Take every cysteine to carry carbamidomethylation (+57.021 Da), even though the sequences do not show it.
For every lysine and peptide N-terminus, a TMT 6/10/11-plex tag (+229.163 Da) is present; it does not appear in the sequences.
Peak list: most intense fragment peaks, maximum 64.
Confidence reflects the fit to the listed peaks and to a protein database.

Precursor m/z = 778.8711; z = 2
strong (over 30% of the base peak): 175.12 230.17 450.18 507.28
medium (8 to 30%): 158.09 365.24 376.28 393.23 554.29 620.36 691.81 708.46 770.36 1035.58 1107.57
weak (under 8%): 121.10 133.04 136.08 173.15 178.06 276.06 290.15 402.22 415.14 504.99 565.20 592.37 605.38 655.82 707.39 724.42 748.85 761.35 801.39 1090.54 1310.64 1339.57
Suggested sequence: YNISREDCDR, probability 99%
Molecular formula: C60[13C]4H102N19[15N]O23S
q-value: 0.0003
Protein: 3-ketoacyl-CoA thiolase, mitochondrial (Acaa2, Q8BWT1)
Position in protein: 172-181
Organism: Mus musculus
Neutral mass: 1555.728 Da
Order not shown by the fragments: R5-E6
Peak identities: {"immonium C(cam)": 133.04, "immonium Y": 136.08, "y1-NH3+": 158.09, "y1+": 175.12, "tag ion": 230.17, "internal-DC": 276.06, "y2+": 290.15, "a1+": 365.24, "b1+": 393.23, "y3+": 450.18, "b2+": 507.28, "b7++": 554.29, "y4+": 565.20, "a3+": 592.37, "b3+": 620.36, "b9++": 691.81, "b4+": 707.39, "prec-NH3++": 770.36, "b7-NH3+": 1090.54, "b7+": 1107.57}

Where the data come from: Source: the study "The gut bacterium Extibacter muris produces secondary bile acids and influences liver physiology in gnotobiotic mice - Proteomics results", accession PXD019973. The origin of the sample is Mus musculus. Digested with trypsin. Acquisition was done on Q Exactive HF.